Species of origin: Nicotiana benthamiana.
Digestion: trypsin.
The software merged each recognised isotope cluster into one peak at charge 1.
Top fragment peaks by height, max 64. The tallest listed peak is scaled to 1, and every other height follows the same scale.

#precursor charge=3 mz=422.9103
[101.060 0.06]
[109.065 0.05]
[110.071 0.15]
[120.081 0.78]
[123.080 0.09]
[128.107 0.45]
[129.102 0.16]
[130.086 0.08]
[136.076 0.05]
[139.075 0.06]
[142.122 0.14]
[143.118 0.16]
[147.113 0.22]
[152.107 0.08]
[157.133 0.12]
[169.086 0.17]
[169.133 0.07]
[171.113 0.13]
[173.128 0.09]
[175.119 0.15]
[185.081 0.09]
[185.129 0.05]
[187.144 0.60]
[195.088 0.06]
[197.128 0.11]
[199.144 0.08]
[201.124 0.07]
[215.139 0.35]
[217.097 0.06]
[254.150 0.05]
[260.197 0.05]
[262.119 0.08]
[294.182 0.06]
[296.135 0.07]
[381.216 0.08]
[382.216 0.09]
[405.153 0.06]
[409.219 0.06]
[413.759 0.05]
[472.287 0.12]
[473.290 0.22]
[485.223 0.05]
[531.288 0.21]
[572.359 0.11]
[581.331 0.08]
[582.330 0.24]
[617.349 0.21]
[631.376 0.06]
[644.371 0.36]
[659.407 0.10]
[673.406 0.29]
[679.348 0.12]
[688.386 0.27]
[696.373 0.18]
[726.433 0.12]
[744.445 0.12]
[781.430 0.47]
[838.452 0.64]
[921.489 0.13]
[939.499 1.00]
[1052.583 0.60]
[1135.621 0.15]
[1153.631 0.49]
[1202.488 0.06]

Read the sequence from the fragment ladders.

Charge 3+ and m/z 422.9103 put the neutral mass of the precursor at 1265.709 Da.

y series (read from the C-terminus; start 19.018, water plus a proton):
y1 175.119: +156.101 = R
y ion 531.288: +356.169 = an unread stretch
y ion 644.371: +113.083 = L/I
y ion 781.430: +137.059 = H
y ion 838.452: +57.022 = G
y ion 939.499: +101.047 = T
y ion 1052.583: +113.084 = L/I
y ion 1153.631: +101.048 = T
Whole peptide (MH+) minus the last y ion: 113.09 = L/I

From these steps alone: LTLTGHL[gap 356.169]R. Any L could be I.

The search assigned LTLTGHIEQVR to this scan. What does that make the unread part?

- EQV: calculated 356.170, observed 356.169
The whole peptide comes to 1265.709 Da, against 1265.709 measured.

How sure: 0.99
What each peak is: y8 939.499 | y7 838.452 | y9 1052.583 | a2 187.144 | y10 1153.631 | y6 781.430 | y5 644.371 | b2 215.139 | y4 531.288 | imm. H 110.071 | y1 175.119 | y10-18 1135.621 | y8-18 921.489 | b2-18 197.128 | y6-18^2+ 382.216 | internal-TGH 296.135 | internal-GH 195.088 | internal-LTGH 409.219